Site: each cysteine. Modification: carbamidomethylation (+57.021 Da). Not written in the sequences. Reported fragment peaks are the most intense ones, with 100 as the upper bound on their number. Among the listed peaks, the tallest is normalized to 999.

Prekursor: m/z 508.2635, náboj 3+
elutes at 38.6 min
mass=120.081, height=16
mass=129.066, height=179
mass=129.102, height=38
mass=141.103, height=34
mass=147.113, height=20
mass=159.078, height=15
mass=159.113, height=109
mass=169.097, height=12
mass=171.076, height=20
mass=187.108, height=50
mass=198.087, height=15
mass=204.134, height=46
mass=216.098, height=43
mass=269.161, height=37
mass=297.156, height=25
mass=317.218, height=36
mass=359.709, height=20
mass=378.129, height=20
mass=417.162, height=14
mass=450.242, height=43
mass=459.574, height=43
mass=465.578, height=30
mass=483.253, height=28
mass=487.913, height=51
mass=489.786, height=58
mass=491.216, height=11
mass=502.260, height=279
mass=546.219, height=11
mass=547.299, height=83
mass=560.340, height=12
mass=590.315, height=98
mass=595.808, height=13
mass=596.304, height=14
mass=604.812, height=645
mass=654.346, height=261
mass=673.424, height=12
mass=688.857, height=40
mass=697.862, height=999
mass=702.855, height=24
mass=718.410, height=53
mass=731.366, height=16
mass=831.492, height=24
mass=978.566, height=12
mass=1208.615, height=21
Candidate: GASVDDFLKGSELGK
Assignment confidence: confident, 99%
Modified residues: none
Chemical formula: C66H107N17O24
Calculated monoisotopic mass: 1521.7675 Da
Neutral mass: 1521.769 Da
Ion assignments:
y1+ 147.113
y2+ 204.134
y3+ 317.218
y3++ 159.113
y6+ 590.315
y7+ 718.410
y7++ 359.709
y8+ 831.492
y9+ 978.566
y9++ 489.786
y10++ 547.299
y11+ 1208.615
y11++ 604.812
y12++ 654.346
y13++ 697.862
y13+++ 465.578
b2+ 129.066
b3+ 216.098
y1-H2O+ 129.102
y2-NH3+ 187.108
y11-H2O++ 595.808
y11-NH3++ 596.304
y13-H2O++ 688.857
b3-H2O+ 198.087
b4-H2O+ 297.156
p-H2O+++ 502.260
internal AS 159.078
internal DDF 378.129
internal SVDD 417.162
internal DDFL 491.216
imm. F 120.081

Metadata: Sample details: run type: standard. Fragmentation mode: HCD. Material: synthetic peptides.